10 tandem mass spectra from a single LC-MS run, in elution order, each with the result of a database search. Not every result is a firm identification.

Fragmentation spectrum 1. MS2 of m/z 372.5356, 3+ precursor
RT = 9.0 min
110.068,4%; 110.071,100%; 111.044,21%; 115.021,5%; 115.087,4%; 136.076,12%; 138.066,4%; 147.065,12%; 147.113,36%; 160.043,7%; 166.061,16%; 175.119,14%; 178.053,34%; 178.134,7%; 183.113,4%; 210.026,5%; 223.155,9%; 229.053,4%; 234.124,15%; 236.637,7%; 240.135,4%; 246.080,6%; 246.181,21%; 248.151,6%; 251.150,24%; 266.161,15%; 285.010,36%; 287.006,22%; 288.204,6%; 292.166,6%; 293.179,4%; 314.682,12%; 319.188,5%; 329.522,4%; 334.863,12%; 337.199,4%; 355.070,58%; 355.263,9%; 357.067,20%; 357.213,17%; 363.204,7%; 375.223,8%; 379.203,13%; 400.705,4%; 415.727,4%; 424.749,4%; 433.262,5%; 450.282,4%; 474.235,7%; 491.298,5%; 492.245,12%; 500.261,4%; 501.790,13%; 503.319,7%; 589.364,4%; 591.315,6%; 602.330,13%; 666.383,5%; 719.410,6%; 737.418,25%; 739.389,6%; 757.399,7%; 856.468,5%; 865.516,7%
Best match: ERERQELR
Conf.: 50%
Other contenders: none in contention
Precursor neutral mass: 1114.585 Da
Annotated peaks:
110.068,4% ?; 110.071,100% ?; 111.044,21% ?; 115.021,5% ?; 115.087,4% ?; 136.076,12% ?; 138.066,4% ?; 147.065,12% ?; 147.113,36% ?; 160.043,7% ?; 166.061,16% ?; 175.119,14% y1; 178.053,34% ?; 178.134,7% ?; 183.113,4% ?; 210.026,5% ?; 223.155,9% ?; 229.053,4% ?; 234.124,15% ?; 236.637,7% ?; 240.135,4% ?; 246.080,6% ?; 246.181,21% ?; 248.151,6% ?; 251.150,24% ?; 266.161,15% ?; 285.010,36% ?; 287.006,22% ?; 288.204,6% y2; 292.166,6% ?; 293.179,4% ?; 314.682,12% ?; 319.188,5% ?; 329.522,4% y7+++; 334.863,12% ?; 337.199,4% ?; 355.070,58% ?; 355.263,9% ?; 357.067,20% ?; 357.213,17% ?; 363.204,7% ?; 375.223,8% ?; 379.203,13% ?; 400.705,4% ?; 415.727,4% y6++; 424.749,4% ?; 433.262,5% ?; 450.282,4% ?; 474.235,7% ?; 491.298,5% ?; 492.245,12% ?; 500.261,4% ?; 501.790,13% ?; 503.319,7% ?; 589.364,4% ?; 591.315,6% ?; 602.330,13% ?; 666.383,5% ?; 719.410,6% ?; 737.418,25% ?; 739.389,6% ?; 757.399,7% ?; 856.468,5% ?; 865.516,7% ?

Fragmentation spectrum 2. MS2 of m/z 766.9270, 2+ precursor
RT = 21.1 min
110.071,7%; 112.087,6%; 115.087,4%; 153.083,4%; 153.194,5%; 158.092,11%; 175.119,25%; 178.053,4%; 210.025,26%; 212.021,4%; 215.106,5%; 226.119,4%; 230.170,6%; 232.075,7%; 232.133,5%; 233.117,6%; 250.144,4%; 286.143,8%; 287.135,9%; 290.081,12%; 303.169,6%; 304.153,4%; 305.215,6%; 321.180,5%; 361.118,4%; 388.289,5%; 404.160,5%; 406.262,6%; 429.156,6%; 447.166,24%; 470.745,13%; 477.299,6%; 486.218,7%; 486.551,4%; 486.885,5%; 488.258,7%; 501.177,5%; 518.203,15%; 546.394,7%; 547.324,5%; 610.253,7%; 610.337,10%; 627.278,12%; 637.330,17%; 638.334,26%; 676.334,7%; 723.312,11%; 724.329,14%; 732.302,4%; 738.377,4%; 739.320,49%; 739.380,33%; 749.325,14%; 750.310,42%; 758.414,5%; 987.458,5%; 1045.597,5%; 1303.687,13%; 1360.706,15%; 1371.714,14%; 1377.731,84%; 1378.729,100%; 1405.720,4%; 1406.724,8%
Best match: K(tmtpro)IQNQEQQGR
Conf.: 25%
Other contenders: none in contention
Precursor neutral mass: 1531.839 Da
Annotated peaks:
110.071,7% ?; 112.087,6% imm(R-NH3); 115.087,4% ?; 153.083,4% ?; 153.194,5% ?; 158.092,11% y1-NH3; 175.119,25% y1; 178.053,4% ?; 210.025,26% ?; 212.021,4% ?; 215.106,5% ?; 226.119,4% ?; 230.170,6% ?; 232.075,7% ?; 232.133,5% ?; 233.117,6% ?; 250.144,4% ?; 286.143,8% ?; 287.135,9% ?; 290.081,12% ?; 303.169,6% ?; 304.153,4% ?; 305.215,6% cleaved tag; 321.180,5% ?; 361.118,4% ?; 388.289,5% ?; 404.160,5% ?; 406.262,6% ?; 429.156,6% ?; 447.166,24% ?; 470.745,13% ?; 477.299,6% ?; 486.218,7% ?; 486.551,4% ?; 486.885,5% ?; 488.258,7% y4; 501.177,5% ?; 518.203,15% ?; 546.394,7% b2; 547.324,5% ?; 610.253,7% ?; 610.337,10% ?; 627.278,12% ?; 637.330,17% ?; 638.334,26% ?; 676.334,7% ?; 723.312,11% ?; 724.329,14% ?; 732.302,4% ?; 738.377,4% ?; 739.320,49% ?; 739.380,33% ?; 749.325,14% ?; 750.310,42% ?; 758.414,5% p-NH3++; 987.458,5% y8; 1045.597,5% b6; 1303.687,13% ?; 1360.706,15% ?; 1371.714,14% ?; 1377.731,84% ?; 1378.729,100% ?; 1405.720,4% ?; 1406.724,8% ?

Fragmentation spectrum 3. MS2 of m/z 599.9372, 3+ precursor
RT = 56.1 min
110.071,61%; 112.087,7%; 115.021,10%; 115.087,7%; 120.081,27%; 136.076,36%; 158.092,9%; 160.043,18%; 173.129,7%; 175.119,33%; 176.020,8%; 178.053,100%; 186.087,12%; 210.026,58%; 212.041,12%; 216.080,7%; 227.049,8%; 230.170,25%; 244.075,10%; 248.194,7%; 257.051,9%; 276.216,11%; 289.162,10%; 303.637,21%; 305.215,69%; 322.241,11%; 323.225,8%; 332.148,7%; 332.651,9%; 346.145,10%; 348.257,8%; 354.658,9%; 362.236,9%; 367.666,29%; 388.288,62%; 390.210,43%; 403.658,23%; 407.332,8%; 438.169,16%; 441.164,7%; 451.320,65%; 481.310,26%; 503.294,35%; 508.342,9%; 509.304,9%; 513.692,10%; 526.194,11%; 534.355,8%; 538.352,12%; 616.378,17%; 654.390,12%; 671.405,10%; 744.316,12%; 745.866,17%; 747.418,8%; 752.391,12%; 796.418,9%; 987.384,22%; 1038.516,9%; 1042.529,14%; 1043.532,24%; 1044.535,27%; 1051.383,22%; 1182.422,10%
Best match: C(cam)M(ox)LDRDEDMLITGGR
Conf.: 99%
Other contenders: none in contention
Mass error: +2.4 ppm
Source protein: Xanthine dehydrogenase/oxidase (Xdh, Q00519)
Residues: 828-842
Taxon: Mus musculus
Precursor neutral mass: 1796.790 Da
Residues whose order the peaks leave open: C1-M2, L3-D8
Annotated peaks:
110.071,61% ?; 112.087,7% imm(R-NH3); 115.021,10% ?; 115.087,7% ?; 120.081,27% ?; 136.076,36% ?; 158.092,9% y1-NH3; 160.043,18% ?; 173.129,7% ?; 175.119,33% y1; 176.020,8% ?; 178.053,100% ?; 186.087,12% ?; 210.026,58% ?; 212.041,12% ?; 216.080,7% ?; 227.049,8% ?; 230.170,25% ?; 244.075,10% b2-CH4SO; 248.194,7% ?; 257.051,9% ?; 276.216,11% ?; 289.162,10% y3; 303.637,21% ?; 305.215,69% ?; 322.241,11% ?; 323.225,8% ?; 332.148,7% ?; 332.651,9% ?; 346.145,10% ?; 348.257,8% ?; 354.658,9% ?; 362.236,9% ?; 367.666,29% ?; 388.288,62% ?; 390.210,43% y4; 403.658,23% ?; 407.332,8% ?; 438.169,16% ?; 441.164,7% ?; 451.320,65% ?; 481.310,26% ?; 503.294,35% y5; 508.342,9% ?; 509.304,9% ?; 513.692,10% ?; 526.194,11% b8++; 534.355,8% ?; 538.352,12% ?; 616.378,17% y6; 654.390,12% ?; 671.405,10% ?; 744.316,12% ?; 745.866,17% y13++; 747.418,8% y7; 752.391,12% ?; 796.418,9% ?; 987.384,22% b8-CH4SO; 1038.516,9% ?; 1042.529,14% ?; 1043.532,24% ?; 1044.535,27% ?; 1051.383,22% b8; 1182.422,10% b9

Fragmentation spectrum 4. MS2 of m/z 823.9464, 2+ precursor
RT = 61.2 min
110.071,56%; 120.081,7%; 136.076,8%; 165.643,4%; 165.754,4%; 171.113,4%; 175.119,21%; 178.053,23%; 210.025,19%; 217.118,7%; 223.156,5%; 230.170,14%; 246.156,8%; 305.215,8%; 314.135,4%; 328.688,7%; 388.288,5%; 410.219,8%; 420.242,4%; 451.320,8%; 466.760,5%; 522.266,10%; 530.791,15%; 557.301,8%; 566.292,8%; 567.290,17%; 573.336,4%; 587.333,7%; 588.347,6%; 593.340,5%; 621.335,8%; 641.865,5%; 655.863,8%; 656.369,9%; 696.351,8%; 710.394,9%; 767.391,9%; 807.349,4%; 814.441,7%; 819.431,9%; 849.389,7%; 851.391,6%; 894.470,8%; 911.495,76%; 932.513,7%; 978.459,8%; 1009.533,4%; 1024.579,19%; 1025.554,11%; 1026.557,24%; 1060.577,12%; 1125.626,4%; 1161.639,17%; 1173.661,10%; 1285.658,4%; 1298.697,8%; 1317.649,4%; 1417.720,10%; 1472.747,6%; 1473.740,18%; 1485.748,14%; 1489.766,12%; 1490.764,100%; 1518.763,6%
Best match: (tmtpro)-GC(cam)VPAFHGIVER isolated at M+1
Conf.: 60%
Other contenders: none in contention
Precursor neutral mass: 1645.878 Da (M+1 peak)
Annotated peaks:
110.071,56% imm(H); 120.081,7% imm(F); 136.076,8% ?; 165.643,4% ?; 165.754,4% ?; 171.113,4% ?; 175.119,21% y1; 178.053,23% ?; 210.025,19% ?; 217.118,7% ?; 223.156,5% ?; 230.170,14% ?; 246.156,8% ?; 305.215,8% cleaved tag; 314.135,4% ?; 328.688,7% ?; 388.288,5% ?; 410.219,8% ?; 420.242,4% ?; 451.320,8% ?; 466.760,5% ?; 522.266,10% b2; 530.791,15% ?; 557.301,8% ?; 566.292,8% ?; 567.290,17% ?; 573.336,4% y5; 587.333,7% ?; 588.347,6% ?; 593.340,5% a3; 621.335,8% b3; 641.865,5% ?; 655.863,8% ?; 656.369,9% ?; 696.351,8% ?; 710.394,9% y6; 767.391,9% ?; 807.349,4% ?; 814.441,7% p-H2O++; 819.431,9% ?; 849.389,7% ?; 851.391,6% ?; 894.470,8% ?; 911.495,76% ?; 932.513,7% ?; 978.459,8% ?; 1009.533,4% ?; 1024.579,19% ?; 1025.554,11% y9; 1026.557,24% y9 isotope; 1060.577,12% ?; 1125.626,4% ?; 1161.639,17% ?; 1173.661,10% ?; 1285.658,4% ?; 1298.697,8% ?; 1317.649,4% ?; 1417.720,10% ?; 1472.747,6% ?; 1473.740,18% ?; 1485.748,14% ?; 1489.766,12% ?; 1490.764,100% ?; 1518.763,6% ?

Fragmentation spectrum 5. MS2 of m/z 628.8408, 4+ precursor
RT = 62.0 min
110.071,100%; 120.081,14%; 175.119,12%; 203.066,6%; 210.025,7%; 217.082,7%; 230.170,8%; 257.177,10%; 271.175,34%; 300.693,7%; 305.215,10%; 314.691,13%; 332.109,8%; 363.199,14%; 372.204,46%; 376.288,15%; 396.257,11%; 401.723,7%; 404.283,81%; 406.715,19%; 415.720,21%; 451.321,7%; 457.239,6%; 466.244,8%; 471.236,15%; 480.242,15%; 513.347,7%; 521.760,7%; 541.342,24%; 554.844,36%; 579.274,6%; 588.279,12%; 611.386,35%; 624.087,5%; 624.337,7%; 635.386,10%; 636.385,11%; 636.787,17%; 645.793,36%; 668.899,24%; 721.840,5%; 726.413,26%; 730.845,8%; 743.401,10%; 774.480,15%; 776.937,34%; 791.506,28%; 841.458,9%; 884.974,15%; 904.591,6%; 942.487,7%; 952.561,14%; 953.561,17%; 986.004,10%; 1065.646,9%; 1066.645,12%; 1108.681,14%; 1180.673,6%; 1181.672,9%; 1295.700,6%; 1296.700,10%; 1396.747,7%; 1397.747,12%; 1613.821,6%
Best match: (tmtpro)-VHSDSETDDIGFIPSK(tmtpro)R isolated at M+1
Conf.: 99%
Other contenders: none in contention
Source protein: Disks large homolog 4 (Dlg4, Q62108)
Residues: 476-492
Taxon: Mus musculus
Precursor neutral mass: 2511.334 Da (M+1 peak)
Residues whose order the peaks leave open: P14-K16
Annotated peaks:
110.071,100% imm(H); 120.081,14% imm(F); 175.119,12% y1; 203.066,6% int(SD); 210.025,7% ?; 217.082,7% int(SE); 230.170,8% ?; 257.177,10% ?; 271.175,34% b2++; 300.693,7% ?; 305.215,10% cleaved tag; 314.691,13% b3++; 332.109,8% int(DSE); 363.199,14% b4-H2O++; 372.204,46% b4++; 376.288,15% a1; 396.257,11% y4++; 401.723,7% ?; 404.283,81% b1; 406.715,19% b5-H2O++; 415.720,21% b5++; 451.321,7% ?; 457.239,6% ?; 466.244,8% ?; 471.236,15% b6-H2O++; 480.242,15% b6++; 513.347,7% a2; 521.760,7% b7-H2O++; 541.342,24% b2; 554.844,36% y7++; 579.274,6% b8-H2O++; 588.279,12% b8++; 611.386,35% y8++; 624.087,5% p-H2O++++; 624.337,7% p-NH3++++; 635.386,10% ?; 636.385,11% ?; 636.787,17% b9-H2O++; 645.793,36% b9++; 668.899,24% y9++; 721.840,5% b11-H2O++; 726.413,26% y10++; 730.845,8% b11++; 743.401,10% b4; 774.480,15% y4-NH3; 776.937,34% y11++; 791.506,28% y4; 841.458,9% y12++; 884.974,15% y13++; 904.591,6% y5; 942.487,7% y14++; 952.561,14% ?; 953.561,17% ?; 986.004,10% y15++; 1065.646,9% ?; 1066.645,12% ?; 1108.681,14% y7; 1180.673,6% ?; 1181.672,9% ?; 1295.700,6% ?; 1296.700,10% ?; 1396.747,7% ?; 1397.747,12% ?; 1613.821,6% ?

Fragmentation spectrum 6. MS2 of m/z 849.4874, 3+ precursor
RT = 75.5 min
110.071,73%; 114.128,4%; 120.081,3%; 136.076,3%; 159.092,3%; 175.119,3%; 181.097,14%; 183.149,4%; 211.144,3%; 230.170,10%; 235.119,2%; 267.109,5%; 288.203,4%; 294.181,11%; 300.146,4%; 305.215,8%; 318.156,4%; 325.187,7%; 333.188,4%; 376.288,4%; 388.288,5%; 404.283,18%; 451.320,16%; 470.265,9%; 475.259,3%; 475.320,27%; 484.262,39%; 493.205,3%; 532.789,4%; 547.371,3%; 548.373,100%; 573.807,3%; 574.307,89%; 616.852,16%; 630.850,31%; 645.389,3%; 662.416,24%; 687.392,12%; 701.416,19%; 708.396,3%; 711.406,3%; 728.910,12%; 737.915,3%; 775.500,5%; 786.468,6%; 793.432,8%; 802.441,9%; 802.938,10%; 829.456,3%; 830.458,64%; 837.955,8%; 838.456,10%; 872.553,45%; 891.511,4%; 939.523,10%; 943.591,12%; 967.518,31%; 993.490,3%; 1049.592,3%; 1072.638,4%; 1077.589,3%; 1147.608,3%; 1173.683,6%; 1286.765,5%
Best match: (tmtpro)-VAPEEHPT(-h2o)LLTEAPLNPK(tmtpro)
Conf.: 90%
Other contenders: none in contention
Mass error: +0.1 ppm
Precursor neutral mass: 2545.440 Da
Residues whose order the peaks leave open: P3-E4
Annotated peaks:
110.071,73% imm(H); 114.128,4% ?; 120.081,3% ?; 136.076,3% ?; 159.092,3% ?; 175.119,3% ?; 181.097,14% int(PT(-h2o)); 183.149,4% int(PL-CO); 211.144,3% int(PL); 230.170,10% ?; 235.119,2% int(HP); 267.109,5% int(EH); 288.203,4% ?; 294.181,11% int(PT(-h2o)L); 300.146,4% int(HPT(-h2o)-H2O); 305.215,8% cleaved tag; 318.156,4% int(HPT(-h2o)); 325.187,7% int(PLN); 333.188,4% ?; 376.288,4% a1; 388.288,5% ?; 404.283,18% b1; 451.320,16% y1; 470.265,9% ?; 475.259,3% b6-H2O++; 475.320,27% b2; 484.262,39% b6++; 493.205,3% int(PEEH); 532.789,4% b7++; 547.371,3% ?; 548.373,100% y2; 573.807,3% ?; 574.307,89% b8++; 616.852,16% ?; 630.850,31% b9++; 645.389,3% y3-NH3; 662.416,24% y3; 687.392,12% b10++; 701.416,19% b4; 708.396,3% ?; 711.406,3% ?; 728.910,12% b11-H2O++; 737.915,3% b11++; 775.500,5% y4; 786.468,6% ?; 793.432,8% b12-H2O++; 802.441,9% b12++; 802.938,10% b12++ isotope; 829.456,3% ?; 830.458,64% b5; 837.955,8% b13++; 838.456,10% b13++ isotope; 872.553,45% y5; 891.511,4% ?; 939.523,10% a6; 943.591,12% y6; 967.518,31% b6; 993.490,3% ?; 1049.592,3% ?; 1072.638,4% y7; 1077.589,3% ?; 1147.608,3% b8; 1173.683,6% y8; 1286.765,5% y9

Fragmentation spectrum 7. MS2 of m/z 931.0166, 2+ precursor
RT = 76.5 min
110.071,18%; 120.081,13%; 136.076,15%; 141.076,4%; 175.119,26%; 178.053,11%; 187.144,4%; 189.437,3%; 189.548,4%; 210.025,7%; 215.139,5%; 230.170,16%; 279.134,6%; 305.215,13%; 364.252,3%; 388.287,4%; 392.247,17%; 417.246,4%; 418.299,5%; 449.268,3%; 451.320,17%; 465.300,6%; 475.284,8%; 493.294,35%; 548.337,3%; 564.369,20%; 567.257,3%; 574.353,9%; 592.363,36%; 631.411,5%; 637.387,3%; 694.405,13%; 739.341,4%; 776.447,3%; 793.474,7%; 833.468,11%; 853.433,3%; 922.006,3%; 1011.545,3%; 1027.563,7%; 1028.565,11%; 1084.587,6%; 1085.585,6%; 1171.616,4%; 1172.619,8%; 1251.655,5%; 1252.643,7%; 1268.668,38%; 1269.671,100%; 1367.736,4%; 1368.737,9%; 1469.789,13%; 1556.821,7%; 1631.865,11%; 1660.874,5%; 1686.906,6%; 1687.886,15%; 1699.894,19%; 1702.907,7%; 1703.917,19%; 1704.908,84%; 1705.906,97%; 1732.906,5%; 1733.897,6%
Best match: (tmtpro)-STVPSGPPMTAILER isolated at M+1
Conf.: 99%
Other contenders: none in contention
Source protein: Myotubularin-related protein 5 (Sbf1, Q6ZPE2)
Residues: 537-551
Taxon: Mus musculus
Precursor neutral mass: 1860.019 Da (M+1 peak)
Residues whose order the peaks leave open: P7-I12, L13-E14
Annotated peaks:
110.071,18% ?; 120.081,13% ?; 136.076,15% ?; 141.076,4% ?; 175.119,26% y1; 178.053,11% ?; 187.144,4% ?; 189.437,3% ?; 189.548,4% ?; 210.025,7% ?; 215.139,5% ?; 230.170,16% ?; 279.134,6% ?; 305.215,13% cleaved tag; 364.252,3% a1; 388.287,4% ?; 392.247,17% b1; 417.246,4% y3; 418.299,5% ?; 449.268,3% ?; 451.320,17% ?; 465.300,6% a2; 475.284,8% b2-H2O; 493.294,35% b2; 548.337,3% ?; 564.369,20% a3; 567.257,3% int(PSGPPM); 574.353,9% b3-H2O; 592.363,36% b3; 631.411,5% ?; 637.387,3% ?; 694.405,13% ?; 739.341,4% ?; 776.447,3% b5; 793.474,7% ?; 833.468,11% b6; 853.433,3% ?; 922.006,3% p-NH3++; 1011.545,3% ?; 1027.563,7% ?; 1028.565,11% ?; 1084.587,6% y10; 1085.585,6% y10 isotope; 1171.616,4% y11; 1172.619,8% y11 isotope; 1251.655,5% ?; 1252.643,7% ?; 1268.668,38% y12; 1269.671,100% y12 isotope; 1367.736,4% y13; 1368.737,9% y13 isotope; 1469.789,13% ?; 1556.821,7% ?; 1631.865,11% ?; 1660.874,5% ?; 1686.906,6% ?; 1687.886,15% ?; 1699.894,19% ?; 1702.907,7% ?; 1703.917,19% ?; 1704.908,84% ?; 1705.906,97% ?; 1732.906,5% ?; 1733.897,6% ?

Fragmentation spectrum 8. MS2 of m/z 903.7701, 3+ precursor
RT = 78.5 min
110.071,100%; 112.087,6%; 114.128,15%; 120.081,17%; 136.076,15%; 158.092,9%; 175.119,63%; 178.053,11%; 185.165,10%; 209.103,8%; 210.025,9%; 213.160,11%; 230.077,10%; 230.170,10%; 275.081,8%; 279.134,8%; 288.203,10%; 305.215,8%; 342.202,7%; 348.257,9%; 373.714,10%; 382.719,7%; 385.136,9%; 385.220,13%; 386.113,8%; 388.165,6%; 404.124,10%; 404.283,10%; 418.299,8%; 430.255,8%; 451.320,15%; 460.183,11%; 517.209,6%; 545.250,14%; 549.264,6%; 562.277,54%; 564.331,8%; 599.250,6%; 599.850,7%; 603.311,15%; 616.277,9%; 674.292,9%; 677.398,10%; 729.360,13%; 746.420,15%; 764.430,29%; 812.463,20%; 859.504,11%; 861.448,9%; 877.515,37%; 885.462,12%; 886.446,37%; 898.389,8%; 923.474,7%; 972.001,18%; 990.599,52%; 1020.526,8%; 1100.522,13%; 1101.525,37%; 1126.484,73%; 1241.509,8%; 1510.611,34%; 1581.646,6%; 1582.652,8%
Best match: (tmtpro)-VC(cam)ISILHAPGDDPMGYESSAER isolated at M+1
Conf.: 99%
Other contenders: none in contention
Source protein: Ubiquitin-conjugating enzyme E2 G2 (Ube2g2, P60605)
Residues: 88-109
Taxon: Mus musculus
Precursor neutral mass: 2708.288 Da (M+1 peak)
Residues whose order the peaks leave open: C2-I3, P9-D11, P13-M14, G15-E17, S18-E21
Annotated peaks:
110.071,100% imm(H); 112.087,6% imm(R-NH3); 114.128,15% ?; 120.081,17% ?; 136.076,15% imm(Y); 158.092,9% y1-NH3; 175.119,63% y1; 178.053,11% ?; 185.165,10% ?; 209.103,8% int(HA); 210.025,9% ?; 213.160,11% ?; 230.077,10% ?; 230.170,10% ?; 275.081,8% ?; 279.134,8% ?; 288.203,10% ?; 305.215,8% cleaved tag; 342.202,7% ?; 348.257,9% ?; 373.714,10% ?; 382.719,7% ?; 385.136,9% int(PGDD); 385.220,13% ?; 386.113,8% ?; 388.165,6% ?; 404.124,10% ?; 404.283,10% b1; 418.299,8% ?; 430.255,8% ?; 451.320,15% ?; 460.183,11% ?; 517.209,6% ?; 545.250,14% ?; 549.264,6% y5; 562.277,54% ?; 564.331,8% b7++; 599.250,6% ?; 599.850,7% b8++; 603.311,15% ?; 616.277,9% ?; 674.292,9% ?; 677.398,10% b3; 729.360,13% ?; 746.420,15% b4-H2O; 764.430,29% b4; 812.463,20% ?; 859.504,11% b5-H2O; 861.448,9% ?; 877.515,37% b5; 885.462,12% ?; 886.446,37% ?; 898.389,8% y8; 923.474,7% ?; 972.001,18% ?; 990.599,52% b6; 1020.526,8% ?; 1100.522,13% ?; 1101.525,37% ?; 1126.484,73% y10; 1241.509,8% y11; 1510.611,34% y14; 1581.646,6% y15; 1582.652,8% y15 isotope

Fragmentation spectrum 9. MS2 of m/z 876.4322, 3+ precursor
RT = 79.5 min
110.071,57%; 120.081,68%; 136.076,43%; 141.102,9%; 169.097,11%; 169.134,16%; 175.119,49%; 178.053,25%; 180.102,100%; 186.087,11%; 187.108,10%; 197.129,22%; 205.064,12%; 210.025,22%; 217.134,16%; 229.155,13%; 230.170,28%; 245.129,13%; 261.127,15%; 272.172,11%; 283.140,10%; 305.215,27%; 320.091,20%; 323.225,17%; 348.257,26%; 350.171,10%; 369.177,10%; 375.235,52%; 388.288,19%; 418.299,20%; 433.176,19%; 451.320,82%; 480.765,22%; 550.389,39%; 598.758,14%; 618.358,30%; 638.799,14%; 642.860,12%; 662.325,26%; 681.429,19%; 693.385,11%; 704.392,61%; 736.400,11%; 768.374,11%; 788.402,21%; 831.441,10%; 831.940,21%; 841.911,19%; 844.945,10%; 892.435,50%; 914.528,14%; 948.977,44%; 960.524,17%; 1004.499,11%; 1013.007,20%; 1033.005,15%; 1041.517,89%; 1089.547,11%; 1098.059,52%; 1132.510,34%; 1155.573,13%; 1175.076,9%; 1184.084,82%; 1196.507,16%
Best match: (tmtpro)-LDGNPLTQSSLPPDM(ox)YEC(cam)LR isolated at M+1
Conf.: 50%
Other contenders: none in contention
Precursor neutral mass: 2626.275 Da (M+1 peak)
Annotated peaks:
110.071,57% ?; 120.081,68% ?; 136.076,43% imm(Y); 141.102,9% ?; 169.097,11% ?; 169.134,16% ?; 175.119,49% y1; 178.053,25% ?; 180.102,100% ?; 186.087,11% ?; 187.108,10% ?; 197.129,22% ?; 205.064,12% ?; 210.025,22% ?; 217.134,16% ?; 229.155,13% ?; 230.170,28% ?; 245.129,13% ?; 261.127,15% ?; 272.172,11% ?; 283.140,10% ?; 305.215,27% cleaved tag; 320.091,20% ?; 323.225,17% ?; 348.257,26% ?; 350.171,10% ?; 369.177,10% ?; 375.235,52% ?; 388.288,19% ?; 418.299,20% b1; 433.176,19% ?; 451.320,82% ?; 480.765,22% ?; 550.389,39% ?; 598.758,14% y9++; 618.358,30% ?; 638.799,14% ?; 642.860,12% ?; 662.325,26% ?; 681.429,19% ?; 693.385,11% ?; 704.392,61% b4; 736.400,11% ?; 768.374,11% ?; 788.402,21% ?; 831.441,10% ?; 831.940,21% ?; 841.911,19% ?; 844.945,10% ?; 892.435,50% ?; 914.528,14% b6; 948.977,44% ?; 960.524,17% ?; 1004.499,11% ?; 1013.007,20% ?; 1033.005,15% ?; 1041.517,89% ?; 1089.547,11% ?; 1098.059,52% ?; 1132.510,34% y9-CH4SO; 1155.573,13% ?; 1175.076,9% ?; 1184.084,82% ?; 1196.507,16% y9

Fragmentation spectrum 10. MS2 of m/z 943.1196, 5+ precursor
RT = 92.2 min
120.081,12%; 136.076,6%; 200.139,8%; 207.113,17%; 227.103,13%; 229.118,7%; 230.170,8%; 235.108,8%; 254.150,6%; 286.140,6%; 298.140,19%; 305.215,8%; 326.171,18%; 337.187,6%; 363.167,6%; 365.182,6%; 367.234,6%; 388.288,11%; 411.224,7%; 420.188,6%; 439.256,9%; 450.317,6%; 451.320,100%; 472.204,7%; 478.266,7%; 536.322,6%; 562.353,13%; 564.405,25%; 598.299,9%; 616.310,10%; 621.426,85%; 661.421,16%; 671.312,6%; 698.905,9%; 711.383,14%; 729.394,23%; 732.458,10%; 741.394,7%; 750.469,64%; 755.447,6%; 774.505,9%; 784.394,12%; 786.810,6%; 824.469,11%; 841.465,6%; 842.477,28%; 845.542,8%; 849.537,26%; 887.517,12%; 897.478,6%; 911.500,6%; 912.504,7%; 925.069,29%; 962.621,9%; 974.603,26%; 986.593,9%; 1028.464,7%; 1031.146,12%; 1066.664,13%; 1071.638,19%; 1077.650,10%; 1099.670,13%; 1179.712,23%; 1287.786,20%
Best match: SFQGPVLIGSAQGGVNIEDVAAENPEAIVK(tmtpro)EPIDIVEGIK(tmtpro)
Conf.: 90%
Other contenders: none in contention
Mass error: -0.0 ppm
Source protein: Succinate--CoA ligase [ADP-forming] subunit beta, mitochondrial (Sucla2, Q9Z2I9)
Residues: 176-215
Taxon: Mus musculus
Precursor neutral mass: 4710.562 Da
Residues whose order the peaks leave open: S1-F2, P5-V6, G9-N24, P25-E26, K30-E31, P32-I33
Annotated peaks:
120.081,12% imm(F); 136.076,6% ?; 200.139,8% ?; 207.113,17% a2; 227.103,13% int(PE); 229.118,7% int(ID); 230.170,8% ?; 235.108,8% b2; 254.150,6% int(GPV); 286.140,6% int(DVA); 298.140,19% int(PEA); 305.215,8% cleaved tag; 326.171,18% int(PID); 337.187,6% ?; 363.167,6% b3; 365.182,6% ?; 367.234,6% int(GPVL); 388.288,11% ?; 411.224,7% int(PEAI); 420.188,6% b4; 439.256,9% int(PIDI); 450.317,6% ?; 451.320,100% y1; 472.204,7% int(NIED); 478.266,7% ?; 536.322,6% ?; 562.353,13% int(K(tmtpro)E); 564.405,25% y2; 598.299,9% b6-H2O; 616.310,10% b6; 621.426,85% y3; 661.421,16% int(VK(tmtpro)E); 671.312,6% ?; 698.905,9% ?; 711.383,14% b7-H2O; 729.394,23% b7; 732.458,10% y4-H2O; 741.394,7% ?; 750.469,64% y4; 755.447,6% ?; 774.505,9% int(IVK(tmtpro)E); 784.394,12% ?; 786.810,6% y16+++; 824.469,11% b8-H2O; 841.465,6% ?; 842.477,28% b8; 845.542,8% ?; 849.537,26% y5; 887.517,12% ?; 897.478,6% ?; 911.500,6% ?; 912.504,7% ?; 925.069,29% y11++; 962.621,9% y6; 974.603,26% y12++; 986.593,9% ?; 1028.464,7% ?; 1031.146,12% y13++; 1066.664,13% y14++; 1071.638,19% ?; 1077.650,10% y7; 1099.670,13% ?; 1179.712,23% y16++; 1287.786,20% y9

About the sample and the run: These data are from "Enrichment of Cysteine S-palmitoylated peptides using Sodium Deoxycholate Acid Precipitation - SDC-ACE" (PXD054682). Species listed for the study: Acyrthosiphon pisum and Mus musculus. Experimental condition: material: tissue membrane protein fraction (pooled TMT mix of six tissues); tmt channels: kidney, heart, brain, liver, brown adipose tissue, white adipose tissue (2 replicates each), tissue mixture; extract: SDC-ACE enriched de-palmitoylated peptides; method: TMTpro labelling, high pH RP fractionation, Orbitrap Exploris 480, HCD; fraction: high pH fraction 05. Protein cleavage by trypsin. Method used for fragmentation: HCD.